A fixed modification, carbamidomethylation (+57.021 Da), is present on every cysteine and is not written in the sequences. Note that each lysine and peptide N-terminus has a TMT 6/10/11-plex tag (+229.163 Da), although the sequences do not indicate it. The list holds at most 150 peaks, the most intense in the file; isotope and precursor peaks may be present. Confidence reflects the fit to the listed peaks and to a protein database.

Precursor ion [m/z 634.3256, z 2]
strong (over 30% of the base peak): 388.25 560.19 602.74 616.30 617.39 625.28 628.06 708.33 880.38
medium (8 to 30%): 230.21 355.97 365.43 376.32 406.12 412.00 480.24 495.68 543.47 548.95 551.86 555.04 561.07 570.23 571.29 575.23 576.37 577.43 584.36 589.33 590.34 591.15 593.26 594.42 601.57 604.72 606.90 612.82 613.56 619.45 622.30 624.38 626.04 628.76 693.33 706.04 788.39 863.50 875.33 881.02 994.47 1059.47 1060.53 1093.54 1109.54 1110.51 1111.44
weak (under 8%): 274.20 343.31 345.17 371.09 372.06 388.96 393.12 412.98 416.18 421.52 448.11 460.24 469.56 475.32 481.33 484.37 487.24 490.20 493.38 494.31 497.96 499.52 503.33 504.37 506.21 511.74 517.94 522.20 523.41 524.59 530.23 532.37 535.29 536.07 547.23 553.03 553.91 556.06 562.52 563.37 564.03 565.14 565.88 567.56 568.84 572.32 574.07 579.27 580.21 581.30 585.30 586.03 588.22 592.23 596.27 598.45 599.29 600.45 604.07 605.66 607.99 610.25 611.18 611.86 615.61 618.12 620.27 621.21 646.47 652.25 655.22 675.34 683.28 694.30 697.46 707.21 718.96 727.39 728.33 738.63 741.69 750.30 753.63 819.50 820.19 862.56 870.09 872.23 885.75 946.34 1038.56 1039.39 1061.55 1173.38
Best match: YSLDGDNVR
Probability: 0.99
Competing matches: n/a
Calculated mass: 1266.6407 Da
Error: -3.2 ppm
Protein match: 3'-phosphoadenosine 5'-phosphosulfate synthase 2 (Papss2, F7FL77)
Taxon: Rattus norvegicus
Specificity: one end was not made by the enzyme
Ion assignments:
y_2: 274.20
y_3: 388.25
y_5: 560.19
y_6: 675.34
y_7: 788.39
y_8: 875.33
b_1: 393.12
b_2: 480.24
b_3: 593.26
b_4: 708.33
b_6: 880.38
b_7: 994.47
b_8: 1093.54
b_3-H2O: 575.23
parent-H2O^2+: 625.28
y_5 isotope: 561.07

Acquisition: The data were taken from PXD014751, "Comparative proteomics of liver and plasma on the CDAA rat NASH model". Organism: Rattus norvegicus. Sample details: strain: Han Wistar (RjHan:WI); time: 12 weeks on diet; diet: CDAA and CSAA animals mixed in one TMT plex. The digestion used trypsin. Measured on Orbitrap Fusion Lumos (CID). Expect fragment mass errors of up to 0.5 m/z.